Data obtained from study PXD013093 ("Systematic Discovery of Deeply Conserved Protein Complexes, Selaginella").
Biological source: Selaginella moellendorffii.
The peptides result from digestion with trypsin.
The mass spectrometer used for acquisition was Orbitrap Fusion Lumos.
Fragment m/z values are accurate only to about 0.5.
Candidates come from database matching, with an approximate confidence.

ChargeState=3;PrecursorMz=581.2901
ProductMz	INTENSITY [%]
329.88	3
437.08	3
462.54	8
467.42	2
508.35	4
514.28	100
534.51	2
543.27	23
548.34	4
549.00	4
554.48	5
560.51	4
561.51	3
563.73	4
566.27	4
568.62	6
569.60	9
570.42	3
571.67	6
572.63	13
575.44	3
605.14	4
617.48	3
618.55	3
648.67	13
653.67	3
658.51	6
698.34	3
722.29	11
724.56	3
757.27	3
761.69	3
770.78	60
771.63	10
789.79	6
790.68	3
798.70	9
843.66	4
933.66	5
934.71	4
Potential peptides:
  DSPFSLGDKHPWVEK	0.99
Modified residues: none | Monoisotopic mass: 1740.8471 Da | Error: +0.8 ppm | Intensity explained: 55% | Backbone bonds with an ion: 6 of 14 | Precursor neutral mass: 1740.848 Da | Stretches of unproven order: D1-S2, S5-L6, G7-H10, P11-E14
Fragment assignments: 514.28 y13+++ | 770.78 y13++ | 648.67 y11++ | 722.29 y12++ | 798.70 b14++ | 658.51 y5 | 548.34 y9++